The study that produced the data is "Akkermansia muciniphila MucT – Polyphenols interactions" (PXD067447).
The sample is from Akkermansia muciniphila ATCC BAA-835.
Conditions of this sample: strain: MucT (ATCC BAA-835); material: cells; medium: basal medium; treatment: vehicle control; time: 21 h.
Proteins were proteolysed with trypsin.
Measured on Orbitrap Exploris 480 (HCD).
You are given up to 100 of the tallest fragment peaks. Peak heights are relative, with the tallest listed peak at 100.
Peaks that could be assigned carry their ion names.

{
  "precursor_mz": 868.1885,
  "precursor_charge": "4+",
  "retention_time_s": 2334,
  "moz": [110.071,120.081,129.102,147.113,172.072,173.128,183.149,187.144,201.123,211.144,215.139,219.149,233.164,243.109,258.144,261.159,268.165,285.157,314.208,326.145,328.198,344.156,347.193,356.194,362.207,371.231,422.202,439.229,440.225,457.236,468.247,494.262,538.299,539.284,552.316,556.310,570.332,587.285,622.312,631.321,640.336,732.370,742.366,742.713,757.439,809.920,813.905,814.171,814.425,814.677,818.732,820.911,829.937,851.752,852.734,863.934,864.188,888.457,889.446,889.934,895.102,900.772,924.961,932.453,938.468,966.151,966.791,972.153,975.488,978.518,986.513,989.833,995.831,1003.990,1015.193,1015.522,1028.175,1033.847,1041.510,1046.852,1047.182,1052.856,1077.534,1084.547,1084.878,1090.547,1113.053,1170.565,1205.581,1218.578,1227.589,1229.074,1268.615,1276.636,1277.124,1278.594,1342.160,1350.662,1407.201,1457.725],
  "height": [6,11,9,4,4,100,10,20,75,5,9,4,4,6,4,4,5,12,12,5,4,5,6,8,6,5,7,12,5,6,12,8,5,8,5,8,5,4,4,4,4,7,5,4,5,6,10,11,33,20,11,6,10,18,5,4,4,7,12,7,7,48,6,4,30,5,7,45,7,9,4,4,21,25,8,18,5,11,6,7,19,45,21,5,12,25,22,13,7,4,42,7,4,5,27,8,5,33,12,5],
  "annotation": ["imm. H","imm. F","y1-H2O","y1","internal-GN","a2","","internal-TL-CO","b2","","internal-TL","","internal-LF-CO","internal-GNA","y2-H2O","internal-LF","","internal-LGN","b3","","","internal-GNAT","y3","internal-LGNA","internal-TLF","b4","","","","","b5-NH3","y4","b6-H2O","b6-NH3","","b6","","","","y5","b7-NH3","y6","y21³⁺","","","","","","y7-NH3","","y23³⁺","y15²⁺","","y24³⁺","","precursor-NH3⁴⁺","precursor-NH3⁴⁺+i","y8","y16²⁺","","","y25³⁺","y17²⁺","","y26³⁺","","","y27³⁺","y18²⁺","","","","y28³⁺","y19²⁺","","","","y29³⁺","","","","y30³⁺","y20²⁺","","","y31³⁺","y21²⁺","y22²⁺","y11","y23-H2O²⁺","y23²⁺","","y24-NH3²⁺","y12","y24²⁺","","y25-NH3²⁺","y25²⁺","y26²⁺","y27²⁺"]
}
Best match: SLLGNATLFVNDAFGTAHRAHASTEGVTHFAEK
Confidence: secure
PTMs: none; Elemental formula: C153H233N45O48; Calculated mass: 3468.7175 Da; Precursor error: +2.1 ppm; Matched intensity: 76%; Backbone bonds with an ion: 25 of 32; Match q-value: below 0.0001; From protein: Phosphoglycerate kinase (pgk, B2UKW8); Residues: 133-165; Precursor neutral mass: 3468.725 Da; Stretches of unproven order: S1-L2, R19-H21, S23-E25, G26-V27, A31-E32